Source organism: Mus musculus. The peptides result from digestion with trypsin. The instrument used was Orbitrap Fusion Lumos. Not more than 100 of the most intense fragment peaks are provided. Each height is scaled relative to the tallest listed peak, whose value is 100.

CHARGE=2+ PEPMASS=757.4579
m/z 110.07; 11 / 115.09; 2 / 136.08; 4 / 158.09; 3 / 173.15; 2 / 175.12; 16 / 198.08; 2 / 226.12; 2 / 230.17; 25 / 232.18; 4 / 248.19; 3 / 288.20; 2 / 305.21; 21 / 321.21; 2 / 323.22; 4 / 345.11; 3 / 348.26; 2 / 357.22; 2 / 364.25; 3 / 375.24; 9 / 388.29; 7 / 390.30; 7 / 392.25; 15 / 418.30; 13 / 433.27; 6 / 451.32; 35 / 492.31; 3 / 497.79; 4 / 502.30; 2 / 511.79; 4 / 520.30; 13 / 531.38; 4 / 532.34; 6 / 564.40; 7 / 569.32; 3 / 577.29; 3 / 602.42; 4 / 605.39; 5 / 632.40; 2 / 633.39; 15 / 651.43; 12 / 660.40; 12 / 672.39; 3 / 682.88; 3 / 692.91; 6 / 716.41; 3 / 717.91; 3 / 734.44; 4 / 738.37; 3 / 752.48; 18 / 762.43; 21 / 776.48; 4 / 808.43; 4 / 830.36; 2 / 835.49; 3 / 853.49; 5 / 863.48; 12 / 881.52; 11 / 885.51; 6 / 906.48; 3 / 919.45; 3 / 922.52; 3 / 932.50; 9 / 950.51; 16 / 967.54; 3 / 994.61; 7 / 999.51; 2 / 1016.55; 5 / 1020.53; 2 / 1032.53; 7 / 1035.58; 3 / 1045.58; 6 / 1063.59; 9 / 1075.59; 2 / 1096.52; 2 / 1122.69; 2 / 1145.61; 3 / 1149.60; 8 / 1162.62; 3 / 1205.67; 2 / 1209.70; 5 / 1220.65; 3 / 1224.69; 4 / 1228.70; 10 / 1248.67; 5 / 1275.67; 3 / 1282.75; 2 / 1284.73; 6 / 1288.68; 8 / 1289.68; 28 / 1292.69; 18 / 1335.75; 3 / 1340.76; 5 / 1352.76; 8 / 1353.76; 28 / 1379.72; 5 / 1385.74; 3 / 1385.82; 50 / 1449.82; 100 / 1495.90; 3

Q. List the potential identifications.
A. [+304.2071]-SQLETSLK[+304.2071] (0.99)

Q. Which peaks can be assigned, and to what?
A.
ion	m/z
y1	451.32
b4	762.43
tag ion	305.21
y4	752.48
b6	950.51
b1	392.25
b3	633.39
b2	520.30
y3	651.43
b5	863.48
y5	881.52
b6-H2O	932.50
b7	1063.59
y2	564.40
y6	994.61
b7-H2O	1045.58
a3	605.39
a4	734.44
a5	835.49
a1	364.25
a6	922.52
a2	492.31
b2-H2O	502.30